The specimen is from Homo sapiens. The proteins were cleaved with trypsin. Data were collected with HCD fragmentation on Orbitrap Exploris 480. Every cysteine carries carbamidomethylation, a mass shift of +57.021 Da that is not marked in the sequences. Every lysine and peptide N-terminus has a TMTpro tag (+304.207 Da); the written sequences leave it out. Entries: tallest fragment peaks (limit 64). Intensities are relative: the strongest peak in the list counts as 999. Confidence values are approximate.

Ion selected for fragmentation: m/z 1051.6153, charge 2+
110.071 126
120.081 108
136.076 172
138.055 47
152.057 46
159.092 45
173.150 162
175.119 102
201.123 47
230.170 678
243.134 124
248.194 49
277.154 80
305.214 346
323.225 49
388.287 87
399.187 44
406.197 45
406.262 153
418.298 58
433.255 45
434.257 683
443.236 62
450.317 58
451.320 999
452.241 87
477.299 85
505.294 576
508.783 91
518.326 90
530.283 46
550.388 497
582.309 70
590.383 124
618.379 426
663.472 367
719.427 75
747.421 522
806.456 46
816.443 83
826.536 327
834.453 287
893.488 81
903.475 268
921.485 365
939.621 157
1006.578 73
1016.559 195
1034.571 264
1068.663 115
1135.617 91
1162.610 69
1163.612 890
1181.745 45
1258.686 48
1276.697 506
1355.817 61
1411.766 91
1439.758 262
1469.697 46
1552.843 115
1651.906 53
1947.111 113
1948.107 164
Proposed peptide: EALESSLELYLVK (0.99)
Elemental formula: C84[13C]14H162N16[15N]4O29; Calculated mass: 2101.2168 Da; Error: -0.3 ppm; Protein match: Titin (TTN, Q8WZ42); Location: 5184-5196; Taxon: Homo sapiens; Precursor neutral mass: 2101.216 Da
Peaks accounted for:
110.071 126 none
120.081 108 none
136.076 172 immonium Y
138.055 47 none
152.057 46 none
159.092 45 none
173.150 162 none
175.119 102 none
201.123 47 int. SL
230.170 678 none
243.134 124 int. LE
248.194 49 none
277.154 80 int. LY
305.214 346 cleaved tag
323.225 49 none
388.287 87 none
399.187 44 none
406.197 45 int. ELY
406.262 153 a(1)
418.298 58 none
433.255 45 none
434.257 683 b(1)
443.236 62 none
450.317 58 none
451.320 999 y(1)
452.241 87 none
477.299 85 a(2)
505.294 576 b(2)
508.783 91 none
518.326 90 none
530.283 46 none
550.388 497 y(2)
582.309 70 none
590.383 124 a(3)
618.379 426 b(3)
663.472 367 y(3)
719.427 75 a(4)
747.421 522 b(4)
806.456 46 a(5)
816.443 83 b(5)-H2O
826.536 327 y(4)
834.453 287 b(5)
893.488 81 a(6)
903.475 268 b(6)-H2O
921.485 365 b(6)
939.621 157 y(5)
1006.578 73 a(7)
1016.559 195 b(7)-H2O
1034.571 264 b(7)
1068.663 115 y(6)
1135.617 91 a(8)
1162.610 69 none
1163.612 890 b(8)
1181.745 45 y(7)
1258.686 48 b(9)-H2O
1276.697 506 b(9)
1355.817 61 y(9)
1411.766 91 a(10)
1439.758 262 b(10)
1469.697 46 none
1552.843 115 b(11)
1651.906 53 b(12)
1947.111 113 none
1948.107 164 none